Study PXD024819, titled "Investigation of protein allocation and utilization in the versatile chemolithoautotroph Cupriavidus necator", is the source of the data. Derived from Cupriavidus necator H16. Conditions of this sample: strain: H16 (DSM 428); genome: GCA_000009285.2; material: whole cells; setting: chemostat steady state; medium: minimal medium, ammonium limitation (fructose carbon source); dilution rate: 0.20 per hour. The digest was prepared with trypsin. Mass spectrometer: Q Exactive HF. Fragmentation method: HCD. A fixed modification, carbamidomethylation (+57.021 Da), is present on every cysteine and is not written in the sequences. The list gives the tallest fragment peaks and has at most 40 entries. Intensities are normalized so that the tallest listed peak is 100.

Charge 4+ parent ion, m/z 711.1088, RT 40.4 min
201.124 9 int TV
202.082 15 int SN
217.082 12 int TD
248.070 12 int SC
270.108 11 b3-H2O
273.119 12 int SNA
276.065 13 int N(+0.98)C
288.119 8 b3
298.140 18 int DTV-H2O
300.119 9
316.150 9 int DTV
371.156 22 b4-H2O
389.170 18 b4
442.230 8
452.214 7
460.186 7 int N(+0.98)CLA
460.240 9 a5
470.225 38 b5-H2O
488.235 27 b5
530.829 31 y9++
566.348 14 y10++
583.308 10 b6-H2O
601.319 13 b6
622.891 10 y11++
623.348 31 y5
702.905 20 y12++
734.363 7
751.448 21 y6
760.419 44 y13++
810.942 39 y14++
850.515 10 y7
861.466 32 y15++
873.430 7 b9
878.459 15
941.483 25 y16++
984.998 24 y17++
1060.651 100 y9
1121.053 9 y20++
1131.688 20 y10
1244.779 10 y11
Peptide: ATDTVISNASCTTN(+0.98)CLAPLVKPLHEK
Estimated confidence: almost certain, 99%
Not ruled out: none
Mods: deamidation on N14; Chemical formula: C120H201N33O42S2; Mass error: +0.4 ppm; Share of listed intensity explained: 94%; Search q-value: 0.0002; Precursor neutral mass: 2840.406 Da